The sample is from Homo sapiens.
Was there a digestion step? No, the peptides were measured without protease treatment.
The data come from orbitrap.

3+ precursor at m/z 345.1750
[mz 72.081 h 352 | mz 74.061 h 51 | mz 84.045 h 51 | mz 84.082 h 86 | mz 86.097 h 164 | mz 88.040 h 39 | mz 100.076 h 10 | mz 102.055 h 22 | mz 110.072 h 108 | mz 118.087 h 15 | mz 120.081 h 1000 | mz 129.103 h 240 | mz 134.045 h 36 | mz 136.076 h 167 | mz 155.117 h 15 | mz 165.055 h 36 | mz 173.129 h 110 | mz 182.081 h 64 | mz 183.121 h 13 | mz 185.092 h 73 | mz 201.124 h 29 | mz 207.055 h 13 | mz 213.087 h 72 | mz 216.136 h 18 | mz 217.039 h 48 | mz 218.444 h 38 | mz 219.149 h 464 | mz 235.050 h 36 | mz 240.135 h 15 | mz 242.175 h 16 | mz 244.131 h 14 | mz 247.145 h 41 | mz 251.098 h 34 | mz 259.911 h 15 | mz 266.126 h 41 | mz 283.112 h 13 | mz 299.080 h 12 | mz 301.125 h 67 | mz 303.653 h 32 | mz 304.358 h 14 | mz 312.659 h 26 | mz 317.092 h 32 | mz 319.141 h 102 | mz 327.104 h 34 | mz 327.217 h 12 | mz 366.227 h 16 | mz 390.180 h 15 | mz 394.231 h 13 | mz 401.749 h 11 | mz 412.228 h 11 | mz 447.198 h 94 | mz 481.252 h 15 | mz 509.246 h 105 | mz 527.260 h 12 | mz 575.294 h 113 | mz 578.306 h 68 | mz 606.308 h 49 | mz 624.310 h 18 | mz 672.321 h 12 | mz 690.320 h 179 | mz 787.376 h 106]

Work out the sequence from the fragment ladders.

The precursor is at m/z 345.1750, its charge is 3+, and its neutral mass is 1032.503 Da.

y ladder, starting at 19.018 for water plus a proton, read from the C-terminus:
y1 182.081: +163.063 = Y
y2 319.141: +137.060 = H
y3 390.180: +71.039 = A
y4 447.198: +57.018 = G
y5 575.294: +128.096 = K
y6 690.320: +115.026 = D
y7 787.376: +97.056 = P
From the end of the y ladder to the whole peptide (MH+): 246.13 = maybe F + V; order not shown

Putting the steps together: {246.13}PDKGAHY. This is not a full sequence.

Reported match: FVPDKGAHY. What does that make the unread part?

FV weighs 246.137, for the gap of 246.13.
Peptide mass: 1032.503 Da (calculated).

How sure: high, 99%
Peak identities: V immonium at 72.081, K-NH3 immonium at 84.082, D immonium at 88.040, H immonium at 110.072, F immonium at 120.081, Y immonium at 136.076, y1 at 182.081, int PD-CO at 185.092, int PD at 213.087, int DK-CO at 216.136, a2 at 219.149, int DK at 244.131, b2 at 247.145, int GAH at 266.126, y2 at 319.141, y3 at 390.180, y4 at 447.198, y5 at 575.294, y6 at 690.320, y7 at 787.376